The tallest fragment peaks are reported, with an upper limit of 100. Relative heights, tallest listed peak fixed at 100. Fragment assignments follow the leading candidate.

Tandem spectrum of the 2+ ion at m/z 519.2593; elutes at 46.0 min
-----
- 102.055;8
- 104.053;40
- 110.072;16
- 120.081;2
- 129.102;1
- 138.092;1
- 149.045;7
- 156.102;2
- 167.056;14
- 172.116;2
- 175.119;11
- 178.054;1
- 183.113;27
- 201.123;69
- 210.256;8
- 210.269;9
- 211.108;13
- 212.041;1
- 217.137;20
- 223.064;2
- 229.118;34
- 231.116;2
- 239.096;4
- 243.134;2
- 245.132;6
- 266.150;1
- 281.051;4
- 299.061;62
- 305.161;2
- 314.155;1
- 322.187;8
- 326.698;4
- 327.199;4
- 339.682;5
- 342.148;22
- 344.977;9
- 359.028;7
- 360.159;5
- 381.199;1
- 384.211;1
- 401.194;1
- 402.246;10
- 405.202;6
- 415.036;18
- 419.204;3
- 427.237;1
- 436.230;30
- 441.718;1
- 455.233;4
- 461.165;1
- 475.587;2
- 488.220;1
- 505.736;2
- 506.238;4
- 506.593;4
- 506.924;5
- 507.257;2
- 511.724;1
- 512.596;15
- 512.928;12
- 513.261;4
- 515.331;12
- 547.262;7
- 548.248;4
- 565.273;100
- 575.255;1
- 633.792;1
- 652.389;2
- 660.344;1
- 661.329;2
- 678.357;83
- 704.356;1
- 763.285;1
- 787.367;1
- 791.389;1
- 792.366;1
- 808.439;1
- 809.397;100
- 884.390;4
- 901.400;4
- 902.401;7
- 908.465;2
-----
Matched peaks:
175.119 → y1 +R
322.187 → y2 +F
436.230 → y3 +N
565.273 → y4 +E
678.357 → y5 +L
339.682 → y5++
809.397 → y6 +M
405.202 → y6++
908.465 → y7 +V
229.118 → b2 +EV
360.159 → b3 +M
305.161 → y2-NH3
419.204 → y3-NH3
547.262 → y4-H2O
548.248 → y4-NH3
660.344 → y5-H2O
661.329 → y5-NH3
791.389 → y6-H2O
792.366 → y6-NH3
211.108 → b2-H2O
342.148 → b3-H2O
455.233 → b4-H2O
102.055 → a1
201.123 → a2
217.137 → int. ML-CO
231.116 → int. VM
243.134 → int. LE
245.132 → int. ML
488.220 → int. MLEN
104.053 → imm(M)
120.081 → imm(F)
Peptide matches:
* EVMLENFR (confident)
Chemical formula: C45H72N12O14S | Intensity explained: 66% | Observed mass: 1036.504 Da | Order not shown by the fragments: none

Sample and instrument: Species of origin: Homo sapiens. Sample conditions: strain: U2OS; material: cells; method: Q Exactive HF; fraction: F1. The proteins were cleaved with trypsin. The spectra were recorded with HCD fragmentation.